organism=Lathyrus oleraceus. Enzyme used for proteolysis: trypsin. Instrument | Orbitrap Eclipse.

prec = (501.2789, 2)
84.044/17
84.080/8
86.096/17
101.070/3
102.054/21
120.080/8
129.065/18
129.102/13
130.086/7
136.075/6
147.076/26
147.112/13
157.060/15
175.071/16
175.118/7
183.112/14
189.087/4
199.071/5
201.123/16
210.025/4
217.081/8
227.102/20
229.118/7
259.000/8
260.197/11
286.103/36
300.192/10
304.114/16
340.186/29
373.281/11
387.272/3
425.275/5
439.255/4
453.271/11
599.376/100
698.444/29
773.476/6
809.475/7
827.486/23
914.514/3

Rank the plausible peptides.
SSEVPEILK - secure, 99%

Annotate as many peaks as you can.
ion	m/z
immonium E-H2O	84.044
immonium K-NH3	84.080
immonium L/I	86.096
immonium E	102.054
y1-H2O	129.102
y1-NH3	130.086
a2	147.076
y1	147.112
b2-H2O	157.060
b2	175.071
int(SE-CO)	189.087
int(SE-H2O)	199.071
int(EV-CO)	201.123
int(SE)	217.081
int(PE)	227.102
int(EV)	229.118
y2	260.197
b3-H2O	286.103
y5²⁺	300.192
b3	304.114
int(PEI)	340.186
y3	373.281
int(VPEI)	439.255
int(PEIL)	453.271
y5	599.376
y6	698.444
y7-H2O	809.475
y7	827.486
y8	914.514

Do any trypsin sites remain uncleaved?
None present.

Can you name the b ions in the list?
b2 and b3.

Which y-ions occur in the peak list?
y1, y2, y3, y5, y6, y7 and y8.

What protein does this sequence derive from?
Protein LOW PSII ACCUMULATION 1, chloroplastic (KIW84_061779, A0A9D4W6R8, Pisum sativum), residues 116 to 124.